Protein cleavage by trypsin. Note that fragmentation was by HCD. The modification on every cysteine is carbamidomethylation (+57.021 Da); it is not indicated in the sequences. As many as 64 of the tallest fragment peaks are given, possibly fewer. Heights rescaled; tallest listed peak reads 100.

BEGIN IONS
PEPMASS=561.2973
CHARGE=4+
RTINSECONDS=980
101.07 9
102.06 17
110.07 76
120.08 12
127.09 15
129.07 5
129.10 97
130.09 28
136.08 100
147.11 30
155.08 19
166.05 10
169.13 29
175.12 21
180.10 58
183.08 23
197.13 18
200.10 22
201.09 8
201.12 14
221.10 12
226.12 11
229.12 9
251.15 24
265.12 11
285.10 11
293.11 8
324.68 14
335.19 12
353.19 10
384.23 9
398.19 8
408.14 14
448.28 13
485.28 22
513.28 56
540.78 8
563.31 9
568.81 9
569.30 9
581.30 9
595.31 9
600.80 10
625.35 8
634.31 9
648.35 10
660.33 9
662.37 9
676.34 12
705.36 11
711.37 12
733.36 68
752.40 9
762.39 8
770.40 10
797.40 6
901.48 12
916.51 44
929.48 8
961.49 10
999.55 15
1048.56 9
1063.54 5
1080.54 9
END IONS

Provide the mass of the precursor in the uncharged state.
Neutral mass: 2241.160 Da; formula: (m/z − 1.00728) × 4.

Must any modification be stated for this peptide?
Yes - oxidation on M11.

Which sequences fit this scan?
LRNEYGPVLHM(+15.99)PTSKENLK (almost certain, 99%)

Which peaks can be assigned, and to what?
147.11 is y1 | 916.51 is y8 | 1063.54 is y9 | 600.80 is y10++ | 384.23 is b3 | 513.28 is b4 | 676.34 is b5 | 733.36 is b6 | 929.48 is b8 | 129.10 is y1-H2O | 130.09 is y1-NH3 | 999.55 is y9-CH4SO | 648.35 is y11-H2O++ | 127.09 is b2-NH3++ | 797.40 is b14-H2O++ | 485.28 is a4 | 398.19 is int. LHM(+15.99) | 102.06 is imm E | 110.07 is imm H | 136.08 is imm Y

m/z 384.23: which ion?
The peak at m/z 384.23 is assigned to b3, which represents the first 3 residues (LRN), charge 1+.

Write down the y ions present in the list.
y1, y8, y9 and y10.

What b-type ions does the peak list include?
b3, b4, b5, b6 and b8.

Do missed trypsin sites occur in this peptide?
2, C-terminal to R2 and K15.